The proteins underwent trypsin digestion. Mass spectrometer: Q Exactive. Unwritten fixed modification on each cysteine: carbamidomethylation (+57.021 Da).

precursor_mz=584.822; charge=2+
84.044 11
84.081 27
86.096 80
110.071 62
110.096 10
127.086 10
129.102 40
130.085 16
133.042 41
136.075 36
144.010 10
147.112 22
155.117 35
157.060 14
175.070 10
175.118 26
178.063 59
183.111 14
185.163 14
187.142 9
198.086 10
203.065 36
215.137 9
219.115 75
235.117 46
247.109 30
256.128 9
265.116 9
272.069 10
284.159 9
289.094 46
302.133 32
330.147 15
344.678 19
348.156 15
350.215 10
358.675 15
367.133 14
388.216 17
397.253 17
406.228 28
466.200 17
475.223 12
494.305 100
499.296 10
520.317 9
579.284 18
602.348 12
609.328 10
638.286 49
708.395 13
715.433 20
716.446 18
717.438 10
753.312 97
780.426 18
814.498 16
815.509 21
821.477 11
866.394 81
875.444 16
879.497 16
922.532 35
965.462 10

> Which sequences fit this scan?
M[Oxidation]VTIVDPHLK (high)

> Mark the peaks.
y1 +K at 147.112, y3 +HL at 397.253, y4 +P at 494.305, y5 +D at 609.328, y6 +V at 708.395, y7 +I at 821.477, y8 +T at 922.532, b2 +M[Oxidation]V at 247.109, b3 +T at 348.156, y1-H2O at 129.102, y1-NH3 at 130.085, b2-CH4SO at 183.111, b3-CH4SO at 284.159, b3-H2O at 330.147, a2 at 219.115, imm(K-NH3) at 84.081, imm(L/I) at 86.096, imm(H) at 110.071

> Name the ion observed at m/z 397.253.
m/z 397.253 corresponds to y3, i.e. the last 3 residues (HLK), charge 1+.